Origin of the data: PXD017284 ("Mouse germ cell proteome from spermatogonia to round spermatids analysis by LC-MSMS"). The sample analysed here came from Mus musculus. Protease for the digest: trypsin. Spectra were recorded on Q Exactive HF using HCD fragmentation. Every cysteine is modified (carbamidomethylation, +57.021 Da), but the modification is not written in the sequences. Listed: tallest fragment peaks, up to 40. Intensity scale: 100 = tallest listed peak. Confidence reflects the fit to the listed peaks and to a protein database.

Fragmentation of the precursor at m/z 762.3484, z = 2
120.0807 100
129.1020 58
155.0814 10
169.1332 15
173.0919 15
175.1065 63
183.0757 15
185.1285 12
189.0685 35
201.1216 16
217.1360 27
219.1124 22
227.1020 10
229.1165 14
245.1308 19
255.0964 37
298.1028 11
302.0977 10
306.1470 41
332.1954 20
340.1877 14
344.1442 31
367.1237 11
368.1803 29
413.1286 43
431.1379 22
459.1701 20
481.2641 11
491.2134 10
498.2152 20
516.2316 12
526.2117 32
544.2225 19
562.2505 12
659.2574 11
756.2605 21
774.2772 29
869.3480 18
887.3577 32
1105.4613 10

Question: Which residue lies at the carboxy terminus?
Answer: Valine, written V.

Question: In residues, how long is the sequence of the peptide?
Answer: 14 residues in total.

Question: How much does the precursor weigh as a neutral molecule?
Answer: Mass (neutral) 1522.682 Da, computed as (m/z − 1.00728) × 2.

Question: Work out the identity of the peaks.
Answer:
- 175.1065: y2 +GV
- 306.1470: y3 +M
- 431.1379: b4
- 544.2225: b5 +I
- 774.2772: b7 +DD
- 887.3577: b8 +I
- 1105.4613: b10 +FA
- 183.0757: b2-H2O
- 298.1028: b3-H2O
- 413.1286: b4-H2O
- 526.2117: b5-H2O
- 756.2605: b7-H2O
- 869.3480: b8-H2O
- 173.0919: a2
- 185.1285: int. AL
- 189.0685: int. MG
- 201.1216: int. DI-CO
- 217.1360: int. LM-CO
- 219.1124: int. FA
- 229.1165: int. DI
- 245.1308: int. LM
- 302.0977: int. ADD
- 332.1954: int. IFA
- 344.1442: int. DDI
- 459.1701: int. DDID
- 491.2134: int. DDIF
- 120.0807: F immonium

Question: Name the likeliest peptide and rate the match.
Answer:
1. EADDIDDIFALMGV	0.99

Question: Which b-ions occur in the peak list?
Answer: b4, b5, b7, b8 and b10.